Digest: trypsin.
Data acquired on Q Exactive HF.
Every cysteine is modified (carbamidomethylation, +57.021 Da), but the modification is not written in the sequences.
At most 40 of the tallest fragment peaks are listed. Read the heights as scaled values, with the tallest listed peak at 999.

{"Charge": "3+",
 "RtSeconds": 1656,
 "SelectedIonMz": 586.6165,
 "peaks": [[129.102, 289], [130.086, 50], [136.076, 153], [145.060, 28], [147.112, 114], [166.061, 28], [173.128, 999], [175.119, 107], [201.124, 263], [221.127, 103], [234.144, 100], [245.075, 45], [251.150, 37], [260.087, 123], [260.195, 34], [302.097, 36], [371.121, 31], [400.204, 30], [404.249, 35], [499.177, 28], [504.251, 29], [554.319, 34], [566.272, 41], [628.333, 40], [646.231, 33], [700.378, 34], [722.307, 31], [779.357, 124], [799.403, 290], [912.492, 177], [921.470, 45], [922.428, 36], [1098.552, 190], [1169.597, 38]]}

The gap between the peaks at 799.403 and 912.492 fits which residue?
The distance between the peaks is 113.089, which fits the residue mass of leucine or isoleucine (L/I), 113.084.

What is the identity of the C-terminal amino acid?
Lysine (K)

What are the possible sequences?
{"SLSGDEAGEIGNSHAVSK": 0.99}

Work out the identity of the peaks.
y_1-18 at 129.102; y_1-17 at 130.086; internal-SG at 145.060; y_1 at 147.112; a_2 at 173.128; b_2 at 201.124; y_2 at 234.144; internal-DE at 245.075; internal-SGD at 260.087; internal-GDE at 302.097; y_8^2 at 400.204; y_4 at 404.249; y_6 at 628.333; y_16^2 at 779.357; y_8 at 799.403; y_9 at 912.492; y_11 at 1098.552; y_12 at 1169.597

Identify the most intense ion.
The identity of the m/z 173.128 peak is a_2: the first 2 residues (SL), charge 1+, minus CO.

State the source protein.
Calcium-transporting ATPase (A0A7M7QSD3), residues 295 to 312 (other genes whose proteins hold it: 5).